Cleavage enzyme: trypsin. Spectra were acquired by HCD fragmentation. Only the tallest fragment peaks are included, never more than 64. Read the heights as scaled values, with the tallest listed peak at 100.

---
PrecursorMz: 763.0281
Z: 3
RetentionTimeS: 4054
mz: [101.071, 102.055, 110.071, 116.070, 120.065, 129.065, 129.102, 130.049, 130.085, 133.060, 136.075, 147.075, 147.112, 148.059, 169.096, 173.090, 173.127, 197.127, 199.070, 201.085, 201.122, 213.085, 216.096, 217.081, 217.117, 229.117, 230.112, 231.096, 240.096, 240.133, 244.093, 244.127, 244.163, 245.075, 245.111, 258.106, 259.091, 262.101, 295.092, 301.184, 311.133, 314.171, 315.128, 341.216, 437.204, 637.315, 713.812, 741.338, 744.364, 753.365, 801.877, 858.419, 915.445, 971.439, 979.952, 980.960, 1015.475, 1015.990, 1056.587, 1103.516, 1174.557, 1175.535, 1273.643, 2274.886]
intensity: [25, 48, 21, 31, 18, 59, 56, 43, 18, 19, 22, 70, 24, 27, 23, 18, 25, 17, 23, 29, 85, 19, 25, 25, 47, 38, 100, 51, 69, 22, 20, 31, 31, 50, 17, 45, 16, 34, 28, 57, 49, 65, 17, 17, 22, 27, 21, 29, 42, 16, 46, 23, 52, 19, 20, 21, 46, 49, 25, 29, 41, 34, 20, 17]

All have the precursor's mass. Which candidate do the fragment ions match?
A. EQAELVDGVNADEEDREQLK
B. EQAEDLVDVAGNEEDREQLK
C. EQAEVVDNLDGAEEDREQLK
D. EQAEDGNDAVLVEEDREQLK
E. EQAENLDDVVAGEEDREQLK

Answer: E (EQAENLDDVVAGEEDREQLK).

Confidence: confident
Fragment ions:
y1: 147.11
y9: 1103.52
y10: 1174.56
y11: 1273.64
y11++: 637.32
y13++: 744.36
y14++: 801.88
y15++: 858.42
y16++: 915.45
y17++: 979.95
y18++: 1015.48
b2: 258.11
y1-H2O: 129.10
y1-NH3: 130.09
y17-NH3++: 971.44
b2-H2O: 240.10
b3-H2O: 311.13
a1: 102.06
a2: 230.11
int. DVV: 314.17
int. AEN: 315.13
imm Q: 101.07